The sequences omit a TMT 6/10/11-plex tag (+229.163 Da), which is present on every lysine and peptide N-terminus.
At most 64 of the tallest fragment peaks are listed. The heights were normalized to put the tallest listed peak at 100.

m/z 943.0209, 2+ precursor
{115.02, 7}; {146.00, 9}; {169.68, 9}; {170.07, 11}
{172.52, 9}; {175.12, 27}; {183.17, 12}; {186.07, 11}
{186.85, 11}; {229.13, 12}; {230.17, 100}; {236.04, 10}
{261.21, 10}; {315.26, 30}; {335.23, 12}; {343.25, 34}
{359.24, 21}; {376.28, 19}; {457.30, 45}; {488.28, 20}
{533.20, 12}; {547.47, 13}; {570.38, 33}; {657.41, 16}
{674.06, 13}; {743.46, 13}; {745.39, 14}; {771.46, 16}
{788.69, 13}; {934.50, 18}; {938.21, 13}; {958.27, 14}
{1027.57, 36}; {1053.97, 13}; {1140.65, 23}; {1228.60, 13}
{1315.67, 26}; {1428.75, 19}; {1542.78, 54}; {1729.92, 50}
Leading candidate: INLSNQQIQEELAR (very high, 99%)
PTMs: only the fixed ones; Elemental formula: C77[13C]4H138N23[15N]O27; Precursor mass error: +0.2 ppm; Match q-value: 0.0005
Peaks accounted for:
{115.02, 7} [unassigned]; {146.00, 9} [unassigned]; {169.68, 9} [unassigned]; {170.07, 11} [unassigned]
{172.52, 9} [unassigned]; {175.12, 27} [y1]; {183.17, 12} [unassigned]; {186.07, 11} [unassigned]
{186.85, 11} [unassigned]; {229.13, 12} [y2-NH3]; {230.17, 100} [whole tag]; {236.04, 10} [unassigned]
{261.21, 10} [unassigned]; {315.26, 30} [a1]; {335.23, 12} [unassigned]; {343.25, 34} [b1]
{359.24, 21} [y3]; {376.28, 19} [unassigned]; {457.30, 45} [b2]; {488.28, 20} [y4]
{533.20, 12} [unassigned]; {547.47, 13} [unassigned]; {570.38, 33} [b3]; {657.41, 16} [b4]
{674.06, 13} [unassigned]; {743.46, 13} [a5]; {745.39, 14} [y6]; {771.46, 16} [b5]
{788.69, 13} [unassigned]; {934.50, 18} [precursor-NH3++]; {938.21, 13} [unassigned]; {958.27, 14} [unassigned]
{1027.57, 36} [b7]; {1053.97, 13} [unassigned]; {1140.65, 23} [b8]; {1228.60, 13} [unassigned]
{1315.67, 26} [y11]; {1428.75, 19} [y12]; {1542.78, 54} [y13]; {1729.92, 50} [unassigned]

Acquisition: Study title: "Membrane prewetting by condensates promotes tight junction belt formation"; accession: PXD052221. Organism(s): Canis lupus familiaris. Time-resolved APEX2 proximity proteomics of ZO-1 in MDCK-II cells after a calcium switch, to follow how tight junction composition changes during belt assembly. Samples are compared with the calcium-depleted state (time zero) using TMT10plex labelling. Conditions of this sample: strain: MDCK-II. Proteins were proteolysed with trypsin. The spectra were recorded on Orbitrap Fusion Lumos.